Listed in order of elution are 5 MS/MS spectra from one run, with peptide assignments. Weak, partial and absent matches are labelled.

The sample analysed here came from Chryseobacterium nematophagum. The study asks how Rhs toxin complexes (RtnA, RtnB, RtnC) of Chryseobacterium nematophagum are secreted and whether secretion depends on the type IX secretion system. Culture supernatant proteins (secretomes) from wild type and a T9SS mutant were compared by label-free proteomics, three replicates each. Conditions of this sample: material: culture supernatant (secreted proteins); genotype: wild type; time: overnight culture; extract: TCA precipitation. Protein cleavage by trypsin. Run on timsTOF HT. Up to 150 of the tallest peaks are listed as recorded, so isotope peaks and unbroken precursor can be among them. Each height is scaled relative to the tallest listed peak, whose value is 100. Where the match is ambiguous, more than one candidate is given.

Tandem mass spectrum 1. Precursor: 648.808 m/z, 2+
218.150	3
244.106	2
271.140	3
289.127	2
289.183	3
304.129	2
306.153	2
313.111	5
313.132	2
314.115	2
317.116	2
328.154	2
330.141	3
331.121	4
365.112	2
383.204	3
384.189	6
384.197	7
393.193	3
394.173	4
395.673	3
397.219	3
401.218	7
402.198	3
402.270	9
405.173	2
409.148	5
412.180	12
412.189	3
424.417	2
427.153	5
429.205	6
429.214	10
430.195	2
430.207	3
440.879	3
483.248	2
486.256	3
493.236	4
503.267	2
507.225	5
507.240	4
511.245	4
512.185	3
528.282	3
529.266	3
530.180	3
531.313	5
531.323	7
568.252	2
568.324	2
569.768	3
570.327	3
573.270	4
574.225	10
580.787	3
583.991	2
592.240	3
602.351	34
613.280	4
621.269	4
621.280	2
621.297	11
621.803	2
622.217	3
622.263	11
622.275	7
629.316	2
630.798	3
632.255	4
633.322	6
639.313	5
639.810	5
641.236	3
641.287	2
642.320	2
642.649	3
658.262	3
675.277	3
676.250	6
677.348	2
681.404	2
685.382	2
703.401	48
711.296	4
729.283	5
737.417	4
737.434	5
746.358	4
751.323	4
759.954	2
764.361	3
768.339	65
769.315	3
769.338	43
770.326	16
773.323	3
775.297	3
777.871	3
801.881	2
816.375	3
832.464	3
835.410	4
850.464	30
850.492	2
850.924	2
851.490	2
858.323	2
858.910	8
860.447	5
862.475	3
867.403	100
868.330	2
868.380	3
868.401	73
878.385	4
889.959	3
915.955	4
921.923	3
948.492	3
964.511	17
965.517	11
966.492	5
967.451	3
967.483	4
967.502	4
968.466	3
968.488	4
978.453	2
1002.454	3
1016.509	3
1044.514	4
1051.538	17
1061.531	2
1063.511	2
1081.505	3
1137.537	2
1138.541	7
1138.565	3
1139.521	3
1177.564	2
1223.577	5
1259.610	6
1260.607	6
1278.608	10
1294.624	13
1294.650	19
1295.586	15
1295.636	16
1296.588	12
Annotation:
m/z 703.401: y7
m/z 602.351: y6
m/z 850.464: y8
m/z 964.511: y9
m/z 1051.538: y10
m/z 965.517: y9 M+1
m/z 402.270: y4
m/z 676.250: b6-H2O
m/z 531.313: y5
m/z 832.464: y8-H2O
m/z 218.150: y2
m/z 289.183: y3
m/z 685.382: y7-H2O
Possible identities:
- EN[+0.9840]SNFTAELAAK with an M+1 precursor (90%)
Molecular formula: C55H86N14O22
Precursor neutral mass: 1295.601 Da (M+1 peak)

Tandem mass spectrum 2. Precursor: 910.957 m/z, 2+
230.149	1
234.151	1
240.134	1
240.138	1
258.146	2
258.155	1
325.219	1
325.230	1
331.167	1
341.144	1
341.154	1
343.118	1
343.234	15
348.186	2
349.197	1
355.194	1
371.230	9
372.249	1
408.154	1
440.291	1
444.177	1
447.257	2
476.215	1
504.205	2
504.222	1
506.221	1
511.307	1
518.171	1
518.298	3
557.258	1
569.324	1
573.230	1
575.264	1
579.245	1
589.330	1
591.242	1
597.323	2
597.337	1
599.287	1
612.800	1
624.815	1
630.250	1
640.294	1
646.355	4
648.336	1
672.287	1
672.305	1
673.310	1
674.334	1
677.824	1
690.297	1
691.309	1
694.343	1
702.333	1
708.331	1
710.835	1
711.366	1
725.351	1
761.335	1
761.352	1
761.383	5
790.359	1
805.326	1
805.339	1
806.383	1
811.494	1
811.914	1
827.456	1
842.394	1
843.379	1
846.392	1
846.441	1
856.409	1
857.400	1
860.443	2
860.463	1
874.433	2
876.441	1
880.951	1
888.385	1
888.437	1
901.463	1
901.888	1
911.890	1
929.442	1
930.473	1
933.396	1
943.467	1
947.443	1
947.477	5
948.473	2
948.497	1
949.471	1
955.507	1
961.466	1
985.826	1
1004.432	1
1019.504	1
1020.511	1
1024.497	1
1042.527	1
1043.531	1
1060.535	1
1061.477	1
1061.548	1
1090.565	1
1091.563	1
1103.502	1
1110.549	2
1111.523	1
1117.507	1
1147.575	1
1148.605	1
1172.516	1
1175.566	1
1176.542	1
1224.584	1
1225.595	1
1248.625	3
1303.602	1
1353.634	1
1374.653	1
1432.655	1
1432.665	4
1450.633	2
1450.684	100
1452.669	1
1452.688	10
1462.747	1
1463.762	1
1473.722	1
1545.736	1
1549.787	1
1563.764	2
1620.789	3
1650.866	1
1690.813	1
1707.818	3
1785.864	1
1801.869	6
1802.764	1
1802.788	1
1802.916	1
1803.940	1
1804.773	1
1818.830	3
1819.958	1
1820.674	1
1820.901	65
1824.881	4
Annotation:
m/z 1450.684: y14
m/z 1820.901: precursor
m/z 343.234: a4
m/z 371.230: b4
m/z 947.477: y10
m/z 761.383: y8
m/z 646.355: y7
m/z 1432.665: y14-H2O
m/z 1620.789: y16
m/z 1707.818: y17
m/z 518.298: y5
m/z 1110.549: y11
m/z 258.146: b3
m/z 1563.764: y15
m/z 348.186: y3
m/z 860.443: y9
m/z 597.323: b6
m/z 447.257: y4
m/z 948.473: y10 M+1
m/z 874.433: b8
m/z 711.366: b7
m/z 694.343: b7-NH3
m/z 1353.634: y13
m/z 1224.584: y12
m/z 240.134: b3-H2O
m/z 1225.595: y12 M+1
m/z 341.144: int. PEN
m/z 856.409: b8-H2O
m/z 857.400: b8-NH3
m/z 1175.566: b11
m/z 1690.813: y17-NH3
m/z 961.466: b9
m/z 1060.535: b10
m/z 589.330: y6
m/z 591.242: int. PENYS
m/z 612.800: y12^2
m/z 1545.736: y15-H2O
m/z 1374.653: b14
m/z 1473.722: b15
m/z 1303.602: b13
m/z 331.167: y3-NH3
m/z 949.471: y10 M+2
m/z 1042.527: b10-H2O
m/z 943.467: b9-H2O
m/z 230.149: a3
m/z 846.441: a8
Possible identities:
- ISGIPENYSVN[+0.9840]GAAVNSK (99%)
Molecular formula: C78H125N21O29
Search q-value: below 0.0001
Precursor neutral mass: 1819.899 Da

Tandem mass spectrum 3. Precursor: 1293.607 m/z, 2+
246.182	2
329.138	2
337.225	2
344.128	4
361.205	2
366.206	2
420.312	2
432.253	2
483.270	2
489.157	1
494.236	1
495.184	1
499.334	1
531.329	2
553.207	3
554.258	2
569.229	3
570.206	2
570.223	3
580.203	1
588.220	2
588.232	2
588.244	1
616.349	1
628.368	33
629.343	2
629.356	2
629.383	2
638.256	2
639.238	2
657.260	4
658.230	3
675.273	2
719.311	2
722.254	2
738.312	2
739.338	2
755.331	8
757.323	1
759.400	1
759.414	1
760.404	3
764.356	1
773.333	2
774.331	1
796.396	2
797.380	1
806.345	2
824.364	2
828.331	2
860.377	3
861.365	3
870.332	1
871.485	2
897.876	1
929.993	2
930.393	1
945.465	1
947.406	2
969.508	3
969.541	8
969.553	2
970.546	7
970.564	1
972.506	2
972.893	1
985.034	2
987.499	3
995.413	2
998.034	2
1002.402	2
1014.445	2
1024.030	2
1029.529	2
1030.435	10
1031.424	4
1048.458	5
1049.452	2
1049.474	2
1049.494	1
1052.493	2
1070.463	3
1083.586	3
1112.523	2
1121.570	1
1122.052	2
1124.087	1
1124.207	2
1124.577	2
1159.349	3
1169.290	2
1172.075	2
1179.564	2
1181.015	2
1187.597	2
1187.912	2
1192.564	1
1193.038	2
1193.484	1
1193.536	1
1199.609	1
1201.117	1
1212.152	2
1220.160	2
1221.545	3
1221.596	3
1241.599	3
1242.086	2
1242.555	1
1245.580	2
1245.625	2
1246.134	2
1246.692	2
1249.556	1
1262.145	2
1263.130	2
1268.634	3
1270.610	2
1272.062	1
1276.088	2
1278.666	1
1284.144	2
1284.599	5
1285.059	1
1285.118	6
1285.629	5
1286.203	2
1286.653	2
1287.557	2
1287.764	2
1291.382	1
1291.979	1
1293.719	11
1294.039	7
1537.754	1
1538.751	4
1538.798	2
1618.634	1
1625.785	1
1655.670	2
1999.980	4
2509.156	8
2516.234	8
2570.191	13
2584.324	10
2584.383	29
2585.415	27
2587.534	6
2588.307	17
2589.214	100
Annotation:
m/z 628.368: y6
m/z 1030.435: b11-H2O
m/z 969.541: y9
m/z 755.331: b8-H2O
m/z 970.546: y9 M+1
m/z 1284.599: precursor-H2O^2
m/z 1048.458: b11
m/z 1999.980: y19
m/z 1031.424: b11-NH3
m/z 1538.751: y14
m/z 657.260: b7-NH3
m/z 1083.586: y10
m/z 569.229: b6-H2O
m/z 570.223: b6-NH3
m/z 860.377: b9
m/z 947.406: b10
m/z 1049.452: b11 M+1
m/z 432.253: y4
m/z 246.182: y2
m/z 1122.052: y22^2
m/z 361.205: y3
m/z 773.333: b8
m/z 1179.564: y23^2
m/z 759.414: y7
m/z 774.331: b8 M+1
m/z 930.393: b10-NH3
Possible identities:
- NNDGSVSVSSTPNQ[+0.9840]DNPLMPVADVK (60%)
- NNDGSVSVSSTPN[+0.9840]QDNPLMPVADVK (35%)
Positional isomers that this scan does not fully resolve.
Precursor neutral mass: 2585.199 Da

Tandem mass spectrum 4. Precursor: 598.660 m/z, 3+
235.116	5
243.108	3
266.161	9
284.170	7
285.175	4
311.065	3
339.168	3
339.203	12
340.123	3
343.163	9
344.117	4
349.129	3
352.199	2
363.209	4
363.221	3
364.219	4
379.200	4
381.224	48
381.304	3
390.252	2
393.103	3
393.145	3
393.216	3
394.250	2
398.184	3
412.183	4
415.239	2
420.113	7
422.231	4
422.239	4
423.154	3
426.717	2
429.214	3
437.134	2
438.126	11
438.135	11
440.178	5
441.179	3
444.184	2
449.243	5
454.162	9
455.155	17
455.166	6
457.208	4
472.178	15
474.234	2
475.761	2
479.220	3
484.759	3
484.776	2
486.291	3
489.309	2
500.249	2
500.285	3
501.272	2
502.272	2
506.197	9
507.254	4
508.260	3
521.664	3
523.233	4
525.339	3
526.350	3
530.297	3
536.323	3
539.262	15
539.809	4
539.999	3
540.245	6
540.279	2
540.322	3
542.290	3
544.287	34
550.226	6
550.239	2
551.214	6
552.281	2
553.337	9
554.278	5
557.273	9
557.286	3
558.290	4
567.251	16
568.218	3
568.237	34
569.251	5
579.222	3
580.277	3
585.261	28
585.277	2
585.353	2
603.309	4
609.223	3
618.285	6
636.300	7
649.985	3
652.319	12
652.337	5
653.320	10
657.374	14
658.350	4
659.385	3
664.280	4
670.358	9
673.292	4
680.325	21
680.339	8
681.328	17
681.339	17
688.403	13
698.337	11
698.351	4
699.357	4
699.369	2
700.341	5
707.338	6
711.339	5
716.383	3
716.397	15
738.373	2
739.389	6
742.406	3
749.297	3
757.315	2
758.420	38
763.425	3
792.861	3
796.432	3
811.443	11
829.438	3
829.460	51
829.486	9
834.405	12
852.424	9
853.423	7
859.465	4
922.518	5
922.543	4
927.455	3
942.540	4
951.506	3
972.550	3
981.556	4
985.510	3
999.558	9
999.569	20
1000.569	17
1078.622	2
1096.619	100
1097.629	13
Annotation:
m/z 1096.619: y10
m/z 829.460: y7
m/z 381.224: y3
m/z 758.420: y6
m/z 544.287: y4
m/z 568.237: b5-NH3
m/z 585.261: b5
m/z 455.155: b4-NH3
m/z 567.251: b5-H2O
m/z 472.178: b4
m/z 657.374: y5
m/z 1097.629: y10 M+1
m/z 339.203: int. PGIA
m/z 834.405: b8-H2O
m/z 811.443: y7-H2O
m/z 999.558: y9
m/z 266.161: y2-H2O
m/z 553.337: int. PGIATL
m/z 454.162: b4-H2O
m/z 852.424: b8
m/z 680.339: b6-H2O
m/z 284.170: y2
m/z 853.423: b8 M+1
m/z 942.540: y8
m/z 344.117: int. N[+0.9840]NN
m/z 981.556: y9-H2O
m/z 698.351: b6
m/z 539.809: y10-H2O^2
m/z 398.184: int. YPH
m/z 340.123: b3-H2O
m/z 500.285: y9^2
m/z 415.239: y7^2
m/z 1078.622: y10-H2O
m/z 444.184: a4
Possible identities:
- QN[+0.9840]NNLIPGIATLYPHK (30%)
- Q[+0.9840]NNNLIPGIATLYPHK (30%)
- QNNN[+0.9840]LIPGIATLYPHK (20%)
- QNN[+0.9840]NLIPGIATLYPHK (15%)
Positional isomers that this scan does not fully resolve.
Protein: T9SS C-terminal target domain-containing protein (D1632_04235, A0A3M7LEM2)
Precursor neutral mass: 1792.958 Da

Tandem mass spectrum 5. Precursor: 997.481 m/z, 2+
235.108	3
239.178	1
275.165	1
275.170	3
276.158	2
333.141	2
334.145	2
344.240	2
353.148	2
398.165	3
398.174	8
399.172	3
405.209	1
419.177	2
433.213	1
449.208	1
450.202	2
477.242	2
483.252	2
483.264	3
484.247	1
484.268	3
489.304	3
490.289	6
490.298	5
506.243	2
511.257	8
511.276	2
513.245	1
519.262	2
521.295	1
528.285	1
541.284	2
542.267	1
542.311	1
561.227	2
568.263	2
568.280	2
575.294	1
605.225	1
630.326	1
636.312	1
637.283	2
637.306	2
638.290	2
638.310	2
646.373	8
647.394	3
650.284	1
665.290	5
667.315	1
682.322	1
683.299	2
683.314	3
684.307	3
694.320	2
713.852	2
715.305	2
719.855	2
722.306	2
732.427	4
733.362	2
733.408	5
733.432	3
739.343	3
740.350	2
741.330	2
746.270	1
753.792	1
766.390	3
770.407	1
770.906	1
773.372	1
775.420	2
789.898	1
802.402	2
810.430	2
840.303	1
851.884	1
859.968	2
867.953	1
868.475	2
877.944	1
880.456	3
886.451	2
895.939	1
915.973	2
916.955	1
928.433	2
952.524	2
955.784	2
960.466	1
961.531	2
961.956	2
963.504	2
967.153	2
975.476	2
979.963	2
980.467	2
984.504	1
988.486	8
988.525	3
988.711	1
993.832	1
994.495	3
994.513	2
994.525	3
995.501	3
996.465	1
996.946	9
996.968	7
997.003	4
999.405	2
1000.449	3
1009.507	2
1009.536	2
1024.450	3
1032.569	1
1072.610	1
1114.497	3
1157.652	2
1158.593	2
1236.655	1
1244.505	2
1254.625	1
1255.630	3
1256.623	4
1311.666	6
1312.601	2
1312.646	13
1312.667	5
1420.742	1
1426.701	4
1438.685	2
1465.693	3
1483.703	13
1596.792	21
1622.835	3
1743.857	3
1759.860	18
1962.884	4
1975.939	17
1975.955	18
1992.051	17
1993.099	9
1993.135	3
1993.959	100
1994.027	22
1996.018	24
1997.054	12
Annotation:
m/z 1993.959: precursor
m/z 1596.792: y15
m/z 1759.860: y16
m/z 1312.646: y12
m/z 1483.703: y14
m/z 398.174: b3
m/z 988.486: precursor-H2O^2
m/z 511.257: b4
m/z 646.373: y6
m/z 490.289: y4
m/z 665.290: b6-NH3
m/z 733.408: y7
m/z 1426.701: y13
m/z 1256.623: y11 M+1
m/z 483.264: a4
m/z 1465.693: y14-H2O
m/z 739.343: b7
m/z 1255.630: y11
m/z 235.108: b2
m/z 1114.497: b10
m/z 722.306: b7-NH3
m/z 740.350: b7 M+1
m/z 568.280: b5
m/z 276.158: y2
m/z 713.852: y13^2
m/z 733.362: y14-H2O^2
m/z 1158.593: y10
m/z 1244.505: b11-NH3
m/z 682.322: b6
m/z 789.898: y15-H2O^2
Possible identities:
- YAYLGNGPYDFSGVTLQ[+0.9840]K (95%)
Molecular formula: C93H132N20O29
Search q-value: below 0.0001
Protein: T9SS C-terminal target domain-containing protein (D1632_09960, A0A3M7LEH2)
Precursor neutral mass: 1992.947 Da